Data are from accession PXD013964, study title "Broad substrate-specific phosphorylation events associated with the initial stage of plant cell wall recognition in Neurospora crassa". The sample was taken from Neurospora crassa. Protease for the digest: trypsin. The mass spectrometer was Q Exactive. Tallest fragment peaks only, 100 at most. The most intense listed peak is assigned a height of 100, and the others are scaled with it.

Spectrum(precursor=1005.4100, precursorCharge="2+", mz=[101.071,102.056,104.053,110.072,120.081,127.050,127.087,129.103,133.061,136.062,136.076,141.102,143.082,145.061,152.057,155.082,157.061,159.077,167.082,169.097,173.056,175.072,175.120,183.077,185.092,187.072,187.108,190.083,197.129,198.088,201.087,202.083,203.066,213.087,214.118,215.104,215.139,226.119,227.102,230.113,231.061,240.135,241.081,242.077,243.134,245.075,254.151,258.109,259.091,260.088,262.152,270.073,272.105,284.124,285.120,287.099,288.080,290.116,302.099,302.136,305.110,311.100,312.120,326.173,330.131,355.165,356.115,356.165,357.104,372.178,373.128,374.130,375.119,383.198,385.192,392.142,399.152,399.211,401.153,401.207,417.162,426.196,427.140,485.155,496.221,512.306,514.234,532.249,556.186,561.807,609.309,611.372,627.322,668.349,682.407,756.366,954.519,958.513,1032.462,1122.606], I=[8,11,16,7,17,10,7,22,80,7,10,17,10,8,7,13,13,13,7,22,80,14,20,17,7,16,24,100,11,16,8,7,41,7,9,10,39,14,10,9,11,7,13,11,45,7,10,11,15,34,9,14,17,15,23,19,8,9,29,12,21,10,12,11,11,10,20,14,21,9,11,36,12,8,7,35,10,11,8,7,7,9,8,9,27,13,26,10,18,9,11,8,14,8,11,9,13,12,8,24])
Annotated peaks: 133.061 (y1 +N), 190.083 (y2 +G), 305.110 (y3 +D), 392.142 (y4 +S), 243.134 (b2 +EL), 532.249 (b5 +MGT), 1032.462 (b9), 173.056 (y2-NH3), 287.099 (y3-H2O), 288.080 (y3-NH3), 374.130 (y4-H2O), 375.119 (y4-NH3), 356.165 (b3-H2O), 514.234 (b5-H2O), 627.322 (b6-H2O), 756.366 (b7-H2O), 102.056 (a1), 215.139 (a2), 242.077 (internal SDG-H2O), 258.109 (internal DAA), 260.088 (internal SDG), 272.105 (internal MGT-H2O), 284.124 (internal DVS-H2O), 290.116 (internal MGT), 302.099 (internal ADD), 302.136 (internal DVS), 330.131 (internal DDV), 372.178 (internal LEE), 401.207 (internal GTLE), 417.162 (internal DDVS), 104.053 (Imm-M)
Matches:
1. ELMGTLEEEDAADDVSDGN (probable)
Modified residues: none
Formula: C79H124N20O39S
Mass error: -0.0 ppm
Backbone bonds with an ion: 7 of 18
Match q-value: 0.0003
From protein: Pseudouridine synthase TruD/Pus7 (NCU06428, Q7RYY7)
Position in protein: 873-891
Organism: Neurospora crassa
Measured neutral mass: 2008.805 Da
Order not shown by the fragments: E1-L2, M3-T5, L6-E9, D10-V15